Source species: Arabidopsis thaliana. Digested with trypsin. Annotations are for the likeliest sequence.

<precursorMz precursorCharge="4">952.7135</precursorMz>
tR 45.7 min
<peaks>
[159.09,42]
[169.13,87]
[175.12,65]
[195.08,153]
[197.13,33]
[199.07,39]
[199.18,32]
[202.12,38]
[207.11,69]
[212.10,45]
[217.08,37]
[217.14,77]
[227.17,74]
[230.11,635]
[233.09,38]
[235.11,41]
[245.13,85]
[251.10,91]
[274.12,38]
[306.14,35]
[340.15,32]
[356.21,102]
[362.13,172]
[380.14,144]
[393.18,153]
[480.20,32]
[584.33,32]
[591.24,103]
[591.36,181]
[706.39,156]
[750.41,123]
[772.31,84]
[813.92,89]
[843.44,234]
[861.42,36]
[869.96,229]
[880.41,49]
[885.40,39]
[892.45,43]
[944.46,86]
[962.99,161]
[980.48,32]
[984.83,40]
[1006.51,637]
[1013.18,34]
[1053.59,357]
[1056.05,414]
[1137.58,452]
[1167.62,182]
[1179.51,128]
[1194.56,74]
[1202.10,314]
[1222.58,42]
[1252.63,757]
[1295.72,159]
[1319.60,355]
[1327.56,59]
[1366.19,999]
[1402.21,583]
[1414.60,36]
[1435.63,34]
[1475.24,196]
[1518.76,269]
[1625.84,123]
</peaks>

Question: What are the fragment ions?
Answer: y1+ at 175.12, y5+ at 591.36, y6+ at 706.39, y7+ at 843.44, y9+ at 1053.59, y10+ at 1167.62, y11+ at 1295.72, y14+ at 1625.84, y15++ at 869.96, y16++ at 962.99, y17++ at 1006.51, y18++ at 1056.05, y19++ at 1137.58, y20++ at 1202.10, y21++ at 1252.63, y24++ at 1366.19, y26++ at 1475.24, y27++ at 1518.76, b2+ at 230.11, b3+ at 393.18, b4+ at 480.20, b6+ at 772.31, b2-H2O+ at 212.10, b5-H2O+ at 591.24, a2+ at 202.12, int SE-H2O at 199.07, int SF-CO at 207.11, int SE at 217.08, int YS-H2O at 233.09, int SF at 235.11, int YS at 251.10, int SW at 274.12, int SFA at 306.14, int YSE-H2O at 362.13, int YSE at 380.14, immonium W at 159.09

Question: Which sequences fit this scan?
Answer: TQYSEYSFAGGLTEYVSWLNTDKNPIHDVLGFR (confidence 0.99)

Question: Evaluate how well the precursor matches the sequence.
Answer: The calculated m/z is 952.7127, so the error is +0.9 ppm.